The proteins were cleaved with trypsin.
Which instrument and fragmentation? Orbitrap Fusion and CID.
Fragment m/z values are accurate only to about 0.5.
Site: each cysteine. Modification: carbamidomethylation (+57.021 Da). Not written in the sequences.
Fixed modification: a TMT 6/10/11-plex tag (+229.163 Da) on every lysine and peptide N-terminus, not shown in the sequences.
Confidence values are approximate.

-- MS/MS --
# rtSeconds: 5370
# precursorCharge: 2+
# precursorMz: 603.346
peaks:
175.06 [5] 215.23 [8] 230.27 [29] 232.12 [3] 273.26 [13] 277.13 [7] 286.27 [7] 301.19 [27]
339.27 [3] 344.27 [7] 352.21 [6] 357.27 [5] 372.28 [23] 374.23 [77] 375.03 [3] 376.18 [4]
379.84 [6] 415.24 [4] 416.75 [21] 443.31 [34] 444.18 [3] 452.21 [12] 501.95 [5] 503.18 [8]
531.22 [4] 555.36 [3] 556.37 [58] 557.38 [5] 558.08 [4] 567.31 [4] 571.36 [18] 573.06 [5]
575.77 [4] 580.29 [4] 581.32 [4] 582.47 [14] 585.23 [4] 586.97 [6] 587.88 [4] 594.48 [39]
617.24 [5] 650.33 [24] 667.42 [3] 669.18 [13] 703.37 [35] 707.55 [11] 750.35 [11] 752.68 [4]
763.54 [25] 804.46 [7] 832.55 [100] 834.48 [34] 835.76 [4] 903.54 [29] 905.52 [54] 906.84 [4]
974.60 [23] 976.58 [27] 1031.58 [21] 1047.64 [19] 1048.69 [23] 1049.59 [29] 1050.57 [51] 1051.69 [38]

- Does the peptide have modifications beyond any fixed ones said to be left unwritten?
  Nope.

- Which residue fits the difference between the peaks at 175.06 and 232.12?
  For a gap of 57.06, the match is glycine (G), with residue mass 57.02.

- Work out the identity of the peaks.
  175.06 → y1 +R
232.12 → y2 +G
374.23 → y4 +AA
503.18 → y5 +E
650.33 → y6 +F
763.54 → y7 +L
834.48 → y8 +A
905.52 → y9 +A
301.19 → b1 +A
372.28 → b2 +A
443.31 → b3 +A
556.37 → b4 +L
703.37 → b5 +F
832.55 → b6 +E
903.54 → b7 +A
974.60 → b8 +A
1031.58 → b9 +G
215.23 → y2-NH3
286.27 → y3-NH3
357.27 → y4-NH3
273.26 → a1
344.27 → a2
415.24 → a3
804.46 → a6
594.48 → precursor-H2O²⁺
444.18 → b3 M+1
557.38 → b4 M+1

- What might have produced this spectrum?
  AAALFEAAGR (confident)